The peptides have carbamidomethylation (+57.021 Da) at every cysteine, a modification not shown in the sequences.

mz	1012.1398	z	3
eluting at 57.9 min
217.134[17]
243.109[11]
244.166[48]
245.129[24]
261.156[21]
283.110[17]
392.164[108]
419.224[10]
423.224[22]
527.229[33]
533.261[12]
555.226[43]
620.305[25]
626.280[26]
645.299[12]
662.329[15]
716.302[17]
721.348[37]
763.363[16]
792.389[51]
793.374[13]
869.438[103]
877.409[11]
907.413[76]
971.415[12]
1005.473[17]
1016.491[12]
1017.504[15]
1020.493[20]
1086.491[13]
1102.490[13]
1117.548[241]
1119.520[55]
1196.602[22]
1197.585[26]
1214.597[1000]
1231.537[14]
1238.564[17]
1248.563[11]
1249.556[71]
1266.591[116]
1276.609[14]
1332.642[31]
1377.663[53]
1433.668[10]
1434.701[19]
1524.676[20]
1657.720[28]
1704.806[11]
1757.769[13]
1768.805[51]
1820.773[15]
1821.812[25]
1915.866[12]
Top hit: KQNYQTNQNFPFM[Oxidation]YPPLDATSNSAGGK
Match confidence: 99%
Mods: oxidation on M13
Formula: C133H196N36O44S
Intensity explained: 83%
Bonds covered: 18 of 26
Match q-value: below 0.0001
Measured neutral mass: 3033.398 Da
Peak labels:
217.134[17] (int. FP-CO)
243.109[11] (int. QN)
244.166[48] (?)
245.129[24] (int. FP)
261.156[21] (y3)
283.110[17] (?)
392.164[108] (int. PFM[Oxidation])
419.224[10] (y5)
423.224[22] (int. PPLD)
527.229[33] (?)
533.261[12] (y6)
555.226[43] (int. PFM[Oxidation]Y)
620.305[25] (y7)
626.280[26] (?)
645.299[12] (b5-NH3)
662.329[15] (b5)
716.302[17] (?)
721.348[37] (y8)
763.363[16] (b6)
792.389[51] (y9)
793.374[13] (?)
869.438[103] (?)
877.409[11] (b7)
907.413[76] (y10)
971.415[12] (?)
1005.473[17] (b8)
1016.491[12] (?)
1017.504[15] (?)
1020.493[20] (y11)
1086.491[13] (?)
1102.490[13] (b9-NH3)
1117.548[241] (y12)
1119.520[55] (b9)
1196.602[22] (y13-H2O)
1197.585[26] (y13-NH3)
1214.597[1000] (y13)
1231.537[14] (?)
1238.564[17] (?)
1248.563[11] (b10-H2O)
1249.556[71] (b10-NH3)
1266.591[116] (b10)
1276.609[14] (?)
1332.642[31] (?)
1377.663[53] (y14)
1433.668[10] (?)
1434.701[19] (?)
1524.676[20] (y15)
1657.720[28] (b13)
1704.806[11] (?)
1757.769[13] (?)
1768.805[51] (y17)
1820.773[15] (b14)
1821.812[25] (?)
1915.866[12] (y18)

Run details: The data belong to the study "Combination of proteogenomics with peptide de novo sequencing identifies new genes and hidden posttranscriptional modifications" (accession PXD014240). The origin of the sample is Sordaria macrospora. Experimental condition: strain: R19027 (wild type); genotype: wild type; genome: PRJNA391581; material: mycelium; time: 7 days; medium: BMM liquid medium; method: trypsin digestion, pH 8. Proteolysis was carried out with trypsin.